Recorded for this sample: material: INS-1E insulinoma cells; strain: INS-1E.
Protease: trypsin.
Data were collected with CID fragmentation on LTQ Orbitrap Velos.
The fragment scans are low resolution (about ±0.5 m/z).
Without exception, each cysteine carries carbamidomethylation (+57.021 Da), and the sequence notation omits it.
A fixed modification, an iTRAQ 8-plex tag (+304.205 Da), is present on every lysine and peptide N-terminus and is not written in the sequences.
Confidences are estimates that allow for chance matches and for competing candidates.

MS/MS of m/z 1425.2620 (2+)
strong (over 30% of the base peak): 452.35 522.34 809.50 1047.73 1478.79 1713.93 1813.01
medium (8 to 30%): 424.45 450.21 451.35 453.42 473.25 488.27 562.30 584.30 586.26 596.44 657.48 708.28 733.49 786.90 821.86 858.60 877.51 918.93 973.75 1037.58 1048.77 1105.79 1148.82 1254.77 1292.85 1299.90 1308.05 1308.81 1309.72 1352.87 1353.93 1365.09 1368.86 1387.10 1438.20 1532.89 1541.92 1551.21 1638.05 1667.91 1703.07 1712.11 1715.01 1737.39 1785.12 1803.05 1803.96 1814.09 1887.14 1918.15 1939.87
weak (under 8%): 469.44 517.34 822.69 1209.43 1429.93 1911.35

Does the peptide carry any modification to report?
Yes. Reportable: oxidation on M4.

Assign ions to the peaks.
a1	424.45
y1	451.35
b1	452.35
b1 iso1	453.42
b4	809.50
b6	1037.58
y6	1047.73
y6 iso1	1048.77
y7	1148.82
b8	1299.90
y8	1308.81
y10-H2O	1532.89
b10	1541.92
y11	1713.93
y11 iso1	1715.01
b12	1803.05
b12 iso1	1803.96
y12	1813.01
y12 iso1	1814.09

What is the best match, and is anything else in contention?
1) FPLM[Oxidation]LDVYELCTPELQEK: 0.90

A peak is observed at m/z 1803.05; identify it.
The ion b12 accounts for m/z 1803.05: the first 12 residues (FPLMLDVYELCT), charge 1+.